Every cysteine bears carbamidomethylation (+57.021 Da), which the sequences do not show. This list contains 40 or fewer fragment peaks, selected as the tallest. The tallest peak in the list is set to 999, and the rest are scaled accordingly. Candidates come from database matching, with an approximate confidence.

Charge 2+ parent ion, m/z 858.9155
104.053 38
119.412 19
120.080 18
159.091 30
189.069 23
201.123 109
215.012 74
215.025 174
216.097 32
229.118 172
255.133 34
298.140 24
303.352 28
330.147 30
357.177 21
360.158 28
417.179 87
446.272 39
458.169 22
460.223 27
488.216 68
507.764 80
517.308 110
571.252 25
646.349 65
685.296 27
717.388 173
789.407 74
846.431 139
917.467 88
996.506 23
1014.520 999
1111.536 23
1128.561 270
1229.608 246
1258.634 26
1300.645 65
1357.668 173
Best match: DLMGATNPAEAEAGTIR
Conf.: 99%
Alternative assignments: none found
PTMs: none | Molecular formula: C70H117N21O27S | Precursor mass error: +0.9 ppm | Bonds covered: 12 of 16 | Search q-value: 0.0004 | Measured neutral mass: 1715.816 Da | Order taken from the database: D1-L2, G14-R17
Fragment matches:
- y10, 1014.520
- y11, 1128.561
- y12, 1229.608
- y14, 1357.668
- y7, 717.388
- b2, 229.118
- y8, 846.431
- y5, 517.308
- a2, 201.123
- y9, 917.467
- b4, 417.179
- y10(2+), 507.764
- b5, 488.216
- y13, 1300.645
- y6, 646.349
- y4, 446.272
- imm. M, 104.053
- TN internal, 216.097
- b3, 360.158
- b7-18, 685.296
- a5, 460.223
- b6-18, 571.252
- PAE internal, 298.140
- y11-17, 1111.536
- y10-18, 996.506
- MG internal, 189.069

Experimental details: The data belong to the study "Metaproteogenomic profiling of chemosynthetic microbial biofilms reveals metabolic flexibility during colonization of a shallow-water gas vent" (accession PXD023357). Experimental condition: organism: microbial mat metagenome (Epsilon- and Gammaproteobacteria); material: filamentous microbial biofilm; setting: shallow-water marine gas vent, about 3 m depth; extract: total protein, Laemmli buffer and urea, in-gel trypsin digest; method: label-free nanoLC-MS/MS, C18, Q Exactive HF, data-dependent acquisition. Cleaved with trypsin.